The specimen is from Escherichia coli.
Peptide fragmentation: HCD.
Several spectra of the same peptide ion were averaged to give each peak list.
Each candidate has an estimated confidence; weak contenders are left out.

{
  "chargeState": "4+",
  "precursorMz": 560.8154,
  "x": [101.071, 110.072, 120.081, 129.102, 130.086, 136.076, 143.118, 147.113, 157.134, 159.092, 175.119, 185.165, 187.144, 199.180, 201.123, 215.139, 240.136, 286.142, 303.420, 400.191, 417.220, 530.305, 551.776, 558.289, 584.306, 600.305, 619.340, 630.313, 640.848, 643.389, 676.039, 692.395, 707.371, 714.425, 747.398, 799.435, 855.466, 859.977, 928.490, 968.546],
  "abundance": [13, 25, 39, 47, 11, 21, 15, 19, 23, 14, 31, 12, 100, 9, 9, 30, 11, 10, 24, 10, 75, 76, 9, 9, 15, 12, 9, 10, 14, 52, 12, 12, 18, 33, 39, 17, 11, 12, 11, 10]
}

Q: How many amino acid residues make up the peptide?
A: Number of residues: 20.

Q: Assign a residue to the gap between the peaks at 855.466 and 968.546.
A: Here the gap is 113.080, a match for leucine or isoleucine (L/I) with its residue mass of 113.084.

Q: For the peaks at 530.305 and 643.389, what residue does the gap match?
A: The residue mass of leucine or isoleucine (L/I) is 113.084, which matches the gap of 113.084.

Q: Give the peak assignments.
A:
mz,ion
175.12,y1
417.22,y3
530.31,y4
643.39,y5
714.43,y6
859.98,y15++
928.49,y16++
619.34,y16+++
676.04,y18+++
215.14,b2
692.40,b7
855.47,b8
968.55,b9
707.37,b13++
799.44,b15++
400.19,y3-NH3
640.85,b12-H2O++
187.14,a2
201.12,internal-LS
101.07,imm. Q
110.07,imm. H
136.08,imm. Y

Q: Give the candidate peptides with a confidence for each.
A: TLVAHGLYLSKDDIALLNQR [secure]